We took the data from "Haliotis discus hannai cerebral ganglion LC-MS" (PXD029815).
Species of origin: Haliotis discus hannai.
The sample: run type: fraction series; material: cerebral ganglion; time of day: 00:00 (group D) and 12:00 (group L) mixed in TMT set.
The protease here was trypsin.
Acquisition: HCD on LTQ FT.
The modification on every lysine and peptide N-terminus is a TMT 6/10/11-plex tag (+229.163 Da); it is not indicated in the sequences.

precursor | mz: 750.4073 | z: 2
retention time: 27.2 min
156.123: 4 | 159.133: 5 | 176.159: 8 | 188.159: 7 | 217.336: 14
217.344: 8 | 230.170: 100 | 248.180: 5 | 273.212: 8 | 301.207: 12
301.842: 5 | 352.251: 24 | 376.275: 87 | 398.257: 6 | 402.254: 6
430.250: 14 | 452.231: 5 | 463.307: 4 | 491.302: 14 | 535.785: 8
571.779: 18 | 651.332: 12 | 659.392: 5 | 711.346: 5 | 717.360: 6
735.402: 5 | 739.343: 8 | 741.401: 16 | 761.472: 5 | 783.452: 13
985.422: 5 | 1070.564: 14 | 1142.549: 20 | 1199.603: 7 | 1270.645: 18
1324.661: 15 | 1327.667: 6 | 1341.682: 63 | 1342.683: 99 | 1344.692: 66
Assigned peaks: 376.275 (y1), 463.307 (y2), 761.472 (y5), 1070.564 (y8), 535.785 (y8 2+), 1199.603 (y9), 301.207 (b1), 430.250 (b2), 739.343 (b5), 273.212 (a1), 402.254 (a2), 711.346 (a5), 741.401 (p-H2O 2+), 230.170 (intact tag)
Proposed peptide: AESAENALSK + a sodium ion in place of a proton (+21.982 Da) (site open)
Probability correct: 90%
Alternative assignments: none found
Precursor neutral mass: 1498.800 Da